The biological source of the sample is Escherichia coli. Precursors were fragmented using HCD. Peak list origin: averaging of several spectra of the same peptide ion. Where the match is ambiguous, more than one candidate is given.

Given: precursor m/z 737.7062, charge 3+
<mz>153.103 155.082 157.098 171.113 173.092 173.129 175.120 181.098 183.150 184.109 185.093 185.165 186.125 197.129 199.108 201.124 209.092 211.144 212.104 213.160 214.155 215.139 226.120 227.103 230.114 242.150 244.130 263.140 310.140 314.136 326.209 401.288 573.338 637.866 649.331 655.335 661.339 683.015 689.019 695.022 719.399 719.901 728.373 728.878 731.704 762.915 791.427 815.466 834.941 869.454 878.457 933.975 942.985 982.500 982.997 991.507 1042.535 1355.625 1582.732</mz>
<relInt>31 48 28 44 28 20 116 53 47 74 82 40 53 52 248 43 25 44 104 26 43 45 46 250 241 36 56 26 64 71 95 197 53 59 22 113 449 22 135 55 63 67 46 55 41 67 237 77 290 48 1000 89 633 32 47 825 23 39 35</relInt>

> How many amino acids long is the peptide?
The peptide has 21 residues.

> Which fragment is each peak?
internal AT-H2O = 155.082, internal TP-CO = 171.113, internal AT = 173.092, y1 = 175.120, internal TP-H2O = 181.098, internal TP = 199.108, internal PE-H2O = 209.092, b3-H2O = 212.104, internal PE = 227.103, b3 = 230.114, internal PES = 314.136, y3 = 401.288, y5 = 573.338, y11 2+ = 637.866, y18 3+ = 661.339, y19 3+ = 695.022, y12 2+ = 719.399, y12 2+ 13C = 719.901, precursor-H2O 3+ = 731.704, y13 2+ = 762.915, y14 2+ = 791.427, y7 = 815.466, y15 2+ = 834.941, y16-H2O 2+ = 869.454, y16 2+ = 878.457, y17-H2O 2+ = 933.975, y17 2+ = 942.985, y18-H2O 2+ = 982.500, y18-NH3 2+ = 982.997, y18 2+ = 991.507

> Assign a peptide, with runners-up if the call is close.
GATPESSGSYGFVRLEGDLLR, very high